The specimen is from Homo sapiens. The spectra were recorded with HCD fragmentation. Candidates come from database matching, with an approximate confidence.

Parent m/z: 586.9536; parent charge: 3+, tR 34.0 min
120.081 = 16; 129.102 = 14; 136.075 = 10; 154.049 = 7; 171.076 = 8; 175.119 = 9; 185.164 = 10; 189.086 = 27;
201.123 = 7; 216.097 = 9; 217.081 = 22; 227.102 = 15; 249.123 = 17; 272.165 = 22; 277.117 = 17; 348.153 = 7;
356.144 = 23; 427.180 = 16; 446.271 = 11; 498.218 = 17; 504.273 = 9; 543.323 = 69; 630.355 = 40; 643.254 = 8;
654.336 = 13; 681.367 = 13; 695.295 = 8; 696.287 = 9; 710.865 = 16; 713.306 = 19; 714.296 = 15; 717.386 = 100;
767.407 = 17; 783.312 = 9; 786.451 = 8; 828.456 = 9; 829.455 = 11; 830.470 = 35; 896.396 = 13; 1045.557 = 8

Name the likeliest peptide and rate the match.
{"SEPEEAASQLSSPSLAR": 0.99}

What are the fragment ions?
717.386 [y7], 543.323 [y5], 630.355 [y6], 830.470 [y8], 189.086 [a2], 356.144 [internal EPE], 217.081 [b2], 272.165 [y5 2+], 498.218 [internal PEEAA], 427.180 [internal PEEA], 227.102 [internal EP], 714.296 [b7], 446.271 [y4], 175.119 [y1], 216.097 [internal SQ], 696.287 [b7-H2O], 783.312 [b8-H2O], 1045.557 [y10], 643.254 [b6], 201.123 [internal LS]